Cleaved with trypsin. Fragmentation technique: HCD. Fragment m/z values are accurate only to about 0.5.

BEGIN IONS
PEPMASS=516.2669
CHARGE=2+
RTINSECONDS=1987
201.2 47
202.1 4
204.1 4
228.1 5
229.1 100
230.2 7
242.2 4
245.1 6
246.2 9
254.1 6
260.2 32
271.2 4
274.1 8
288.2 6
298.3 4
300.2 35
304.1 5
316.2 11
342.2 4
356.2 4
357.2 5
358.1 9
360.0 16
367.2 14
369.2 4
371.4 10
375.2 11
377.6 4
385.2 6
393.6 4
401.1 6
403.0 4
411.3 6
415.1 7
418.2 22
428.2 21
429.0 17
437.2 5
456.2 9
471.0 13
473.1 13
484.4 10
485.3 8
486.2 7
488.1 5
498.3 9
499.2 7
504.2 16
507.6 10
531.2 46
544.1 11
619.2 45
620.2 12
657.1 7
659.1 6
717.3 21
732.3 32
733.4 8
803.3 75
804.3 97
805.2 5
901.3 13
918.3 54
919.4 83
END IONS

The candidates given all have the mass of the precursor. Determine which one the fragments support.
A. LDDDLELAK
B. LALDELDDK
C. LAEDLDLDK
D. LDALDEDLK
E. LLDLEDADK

Option D. Totals of matched b and y ions: 4 for A, 5 for B, 5 for C, 10 for D and 4 for E.

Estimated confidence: almost certain
Fragment matches: a2 at 201.2, b2 at 229.1, y2-H2O at 242.2, y2 at 260.2, b3 at 300.2, y3-H2O at 357.2, y3 at 375.2, a4 at 385.2, y4 at 504.2, y5 at 619.2, y5 isotope at 620.2, b6 at 657.1, y6 at 732.3, y6 isotope at 733.4, y7 at 803.3, y8-NH3 at 901.3, y8 at 918.3